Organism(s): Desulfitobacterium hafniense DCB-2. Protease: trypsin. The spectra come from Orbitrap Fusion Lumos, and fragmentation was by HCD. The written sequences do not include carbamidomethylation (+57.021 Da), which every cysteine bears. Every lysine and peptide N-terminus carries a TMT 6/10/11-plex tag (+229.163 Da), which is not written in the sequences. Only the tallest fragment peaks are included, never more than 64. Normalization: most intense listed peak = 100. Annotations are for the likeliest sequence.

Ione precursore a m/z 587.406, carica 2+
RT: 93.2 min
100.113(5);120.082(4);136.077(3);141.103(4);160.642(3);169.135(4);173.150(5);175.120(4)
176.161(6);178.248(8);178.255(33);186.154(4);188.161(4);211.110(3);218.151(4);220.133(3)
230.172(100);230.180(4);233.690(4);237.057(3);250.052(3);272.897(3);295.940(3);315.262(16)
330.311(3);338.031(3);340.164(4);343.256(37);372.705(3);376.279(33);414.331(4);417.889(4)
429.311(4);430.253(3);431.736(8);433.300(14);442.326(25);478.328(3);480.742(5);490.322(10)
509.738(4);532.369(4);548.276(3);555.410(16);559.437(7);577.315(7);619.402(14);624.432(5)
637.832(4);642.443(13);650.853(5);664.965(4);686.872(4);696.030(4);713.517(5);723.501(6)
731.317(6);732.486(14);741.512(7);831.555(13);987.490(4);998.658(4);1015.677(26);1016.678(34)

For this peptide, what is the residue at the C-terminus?
K (lysine).

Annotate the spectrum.
intact tag at 230.172; b1 at 343.256; y1 at 376.279; b2 at 442.326; b3 at 555.410; a1 at 315.262; y2 at 433.300; y4 at 619.402; y5 at 732.486; y6 at 831.555; b4 at 642.443; b5 at 741.512; b5-H2O at 723.501; b4-H2O at 624.432; a5 at 713.517; a2 at 414.331; y3 at 532.369

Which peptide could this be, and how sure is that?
{"LVLSVGK": "near certain, 99%"}

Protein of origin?
Large ribosomal subunit protein uL6 (rplF, B8G1Y1), residues 103 to 109.

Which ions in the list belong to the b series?
b1, b2, b3, b4 and b5.

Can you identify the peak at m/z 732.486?
m/z 732.486: y5, the last 5 residues (LSVGK), charge 1+.

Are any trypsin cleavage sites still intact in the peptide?
No.